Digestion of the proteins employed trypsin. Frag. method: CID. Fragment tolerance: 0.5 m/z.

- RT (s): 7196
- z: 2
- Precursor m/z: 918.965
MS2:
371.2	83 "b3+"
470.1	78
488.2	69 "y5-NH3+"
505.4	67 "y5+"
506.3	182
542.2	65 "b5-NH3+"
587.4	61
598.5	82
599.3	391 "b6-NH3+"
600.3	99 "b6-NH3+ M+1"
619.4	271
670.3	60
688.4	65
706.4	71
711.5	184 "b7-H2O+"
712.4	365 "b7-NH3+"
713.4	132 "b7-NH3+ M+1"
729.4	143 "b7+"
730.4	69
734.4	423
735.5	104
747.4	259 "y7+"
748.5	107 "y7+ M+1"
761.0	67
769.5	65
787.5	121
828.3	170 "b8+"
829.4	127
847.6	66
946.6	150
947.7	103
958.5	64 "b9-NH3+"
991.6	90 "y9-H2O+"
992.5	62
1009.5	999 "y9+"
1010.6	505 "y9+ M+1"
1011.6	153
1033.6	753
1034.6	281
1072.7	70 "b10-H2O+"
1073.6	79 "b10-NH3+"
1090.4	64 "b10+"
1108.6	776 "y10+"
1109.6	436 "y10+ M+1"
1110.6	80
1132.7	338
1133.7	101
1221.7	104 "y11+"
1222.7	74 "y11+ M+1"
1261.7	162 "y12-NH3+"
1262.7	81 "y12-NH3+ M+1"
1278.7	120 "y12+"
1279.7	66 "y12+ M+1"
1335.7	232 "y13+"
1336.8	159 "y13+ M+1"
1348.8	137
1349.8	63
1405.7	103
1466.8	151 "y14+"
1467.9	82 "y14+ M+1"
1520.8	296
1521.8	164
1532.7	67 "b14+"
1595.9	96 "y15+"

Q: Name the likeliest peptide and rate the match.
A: QLEMGGLVFDNQSLSAK - near certain, 99%

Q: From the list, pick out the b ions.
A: b3, b7, b8, b10 and b14.